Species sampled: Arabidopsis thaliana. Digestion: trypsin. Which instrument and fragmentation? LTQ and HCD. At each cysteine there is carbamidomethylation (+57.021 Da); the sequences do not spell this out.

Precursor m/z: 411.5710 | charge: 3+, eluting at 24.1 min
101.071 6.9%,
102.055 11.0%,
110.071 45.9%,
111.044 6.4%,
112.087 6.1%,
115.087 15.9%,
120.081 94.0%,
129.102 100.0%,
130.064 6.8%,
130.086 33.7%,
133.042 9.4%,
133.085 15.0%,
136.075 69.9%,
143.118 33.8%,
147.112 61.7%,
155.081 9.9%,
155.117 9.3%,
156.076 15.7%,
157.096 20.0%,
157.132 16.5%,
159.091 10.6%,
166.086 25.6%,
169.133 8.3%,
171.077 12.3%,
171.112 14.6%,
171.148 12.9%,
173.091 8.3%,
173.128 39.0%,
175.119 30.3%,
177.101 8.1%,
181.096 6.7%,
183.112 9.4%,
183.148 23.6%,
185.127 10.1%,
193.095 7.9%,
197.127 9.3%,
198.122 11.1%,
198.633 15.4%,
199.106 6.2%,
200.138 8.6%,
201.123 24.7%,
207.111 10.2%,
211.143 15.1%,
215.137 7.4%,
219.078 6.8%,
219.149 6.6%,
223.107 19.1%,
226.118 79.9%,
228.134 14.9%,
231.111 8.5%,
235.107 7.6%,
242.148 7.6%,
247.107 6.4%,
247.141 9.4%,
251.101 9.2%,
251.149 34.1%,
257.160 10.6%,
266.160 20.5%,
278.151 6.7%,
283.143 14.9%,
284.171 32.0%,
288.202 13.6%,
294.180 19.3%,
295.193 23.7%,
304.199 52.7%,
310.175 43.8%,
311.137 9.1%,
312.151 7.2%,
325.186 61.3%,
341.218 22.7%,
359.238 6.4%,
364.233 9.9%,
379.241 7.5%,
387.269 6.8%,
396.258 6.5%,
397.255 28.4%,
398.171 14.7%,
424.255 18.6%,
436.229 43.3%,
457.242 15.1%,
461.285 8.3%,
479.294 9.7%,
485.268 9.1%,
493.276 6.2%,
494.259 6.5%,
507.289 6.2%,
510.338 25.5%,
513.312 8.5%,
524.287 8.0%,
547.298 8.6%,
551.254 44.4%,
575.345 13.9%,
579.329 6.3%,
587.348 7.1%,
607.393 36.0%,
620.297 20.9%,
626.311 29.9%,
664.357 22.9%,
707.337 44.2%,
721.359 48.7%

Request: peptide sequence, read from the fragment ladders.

The precursor ion (m/z 411.5710, charge 3+) has a neutral mass of 1231.691 Da.

y series (read from the C-terminus; start 19.018, water plus a proton):
y1 147.112: +128.094 = K
y2 284.171: +137.059 = H
y3 397.255: +113.084 = L/I
y4 510.338: +113.083 = L/I
y5 607.393: +97.055 = P
Delta mass, final y ion to intact peptide (MH+): 625.31 = unidentified residues

b ladder from the N-terminus, baseline proton = 1.007:
b2 226.118: +225.111 = maybe P + Q; order not shown
b3 325.186: +99.068 = V
b4 424.255: +99.069 = V
b6 626.311: +202.056 = maybe D + S; order not shown

Reading, N- to C-terminus: (225.111 Da)VV(202.056 Da)PLLHK (unresolved stretches are given as masses). Leu and Ile weigh the same, so both are written L.

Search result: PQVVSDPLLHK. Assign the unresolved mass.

The gap of 225.111 is PQ, calculated 225.111.
The gap of 202.056 is SD, calculated 202.059.
Its calculated mass is 1231.692 Da, and the precursor gives 1231.691.

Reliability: 99%
Labelled peaks: 101.071 is imm. Q | 110.071 is imm. H | 129.102 is y1-H2O | 130.086 is y1-NH3 | 147.112 is y1 | 198.122 is a2 | 226.118 is b2 | 266.160 is y2-H2O | 284.171 is y2 | 304.199 is y5 2+ | 325.186 is b3 | 364.233 is internal LLH | 379.241 is y3-H2O | 396.258 is a4 | 397.255 is y3 | 424.255 is b4 | 461.285 is internal PLLH | 493.276 is b5-H2O | 494.259 is b5-NH3 | 510.338 is y4 | 607.393 is y5 | 626.311 is b6